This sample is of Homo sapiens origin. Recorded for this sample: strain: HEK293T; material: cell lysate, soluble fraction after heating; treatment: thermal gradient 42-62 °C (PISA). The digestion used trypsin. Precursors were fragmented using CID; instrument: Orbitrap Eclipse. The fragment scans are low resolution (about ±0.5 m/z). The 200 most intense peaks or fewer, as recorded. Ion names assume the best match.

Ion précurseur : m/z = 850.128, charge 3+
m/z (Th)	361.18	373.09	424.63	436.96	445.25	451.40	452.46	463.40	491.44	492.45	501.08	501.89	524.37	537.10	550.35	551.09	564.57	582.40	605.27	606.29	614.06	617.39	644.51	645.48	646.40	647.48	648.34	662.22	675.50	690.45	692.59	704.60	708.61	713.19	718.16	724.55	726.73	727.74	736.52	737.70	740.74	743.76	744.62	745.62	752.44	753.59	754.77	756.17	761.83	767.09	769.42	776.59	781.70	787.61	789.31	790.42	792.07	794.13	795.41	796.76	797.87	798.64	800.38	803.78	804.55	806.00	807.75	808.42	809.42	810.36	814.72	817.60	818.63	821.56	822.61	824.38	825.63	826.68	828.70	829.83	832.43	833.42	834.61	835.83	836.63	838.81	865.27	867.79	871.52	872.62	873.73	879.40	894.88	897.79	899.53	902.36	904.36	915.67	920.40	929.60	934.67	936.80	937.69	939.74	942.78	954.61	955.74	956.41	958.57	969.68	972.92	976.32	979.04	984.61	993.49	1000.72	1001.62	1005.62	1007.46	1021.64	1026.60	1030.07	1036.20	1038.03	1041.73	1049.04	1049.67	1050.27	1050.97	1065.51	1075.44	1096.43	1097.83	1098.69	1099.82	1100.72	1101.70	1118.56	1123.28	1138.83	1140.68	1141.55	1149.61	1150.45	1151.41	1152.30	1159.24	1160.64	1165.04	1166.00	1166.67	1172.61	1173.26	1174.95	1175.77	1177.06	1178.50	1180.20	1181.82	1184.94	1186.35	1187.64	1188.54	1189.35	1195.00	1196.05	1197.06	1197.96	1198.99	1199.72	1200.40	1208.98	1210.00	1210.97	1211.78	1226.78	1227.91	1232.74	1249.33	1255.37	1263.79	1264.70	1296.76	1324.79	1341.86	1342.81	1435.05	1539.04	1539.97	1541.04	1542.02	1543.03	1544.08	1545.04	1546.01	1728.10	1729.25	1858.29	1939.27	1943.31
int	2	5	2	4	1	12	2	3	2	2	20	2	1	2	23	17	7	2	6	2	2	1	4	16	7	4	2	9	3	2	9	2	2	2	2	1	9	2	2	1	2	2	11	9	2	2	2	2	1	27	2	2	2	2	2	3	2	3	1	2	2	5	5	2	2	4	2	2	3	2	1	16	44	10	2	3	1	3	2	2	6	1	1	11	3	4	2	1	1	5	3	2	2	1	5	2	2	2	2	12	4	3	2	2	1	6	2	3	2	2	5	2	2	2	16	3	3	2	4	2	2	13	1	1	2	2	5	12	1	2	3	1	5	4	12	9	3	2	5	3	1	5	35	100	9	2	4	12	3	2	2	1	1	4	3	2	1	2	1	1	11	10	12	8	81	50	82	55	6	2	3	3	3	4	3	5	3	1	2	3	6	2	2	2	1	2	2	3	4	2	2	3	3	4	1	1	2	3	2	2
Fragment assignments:
m/z 451.40: y1
m/z 692.59: y3
m/z 821.56: y4
m/z 934.67: y5
m/z 1226.78: y7
m/z 614.06: y7++
m/z 491.44: b1
m/z 605.27: b2
m/z 954.61: b5
m/z 726.73: b9++
m/z 1049.67: b14++
m/z 463.40: a1
m/z 662.22: b8++ or y8-H2O++
m/z 452.46: y1 isotope
m/z 606.29: b2 isotope
m/z 822.61: y4 isotope
m/z 955.74: b5 isotope
m/z 1227.91: y7 isotope
Interpretation: [TMTpro]-WNFTTPRDEYIEQLK[TMTpro] - highly likely, 90%
PTMs: a TMTpro tag on the N-terminus and a TMTpro tag on K15; Elemental formula: C105[13C]14H180N24[15N]4O33; Cleavages seen: 9 of 14; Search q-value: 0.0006; Neutral mass: 2547.362 Da; Residues whose order the peaks leave open: F3-T5, P6-D8, Q13-L14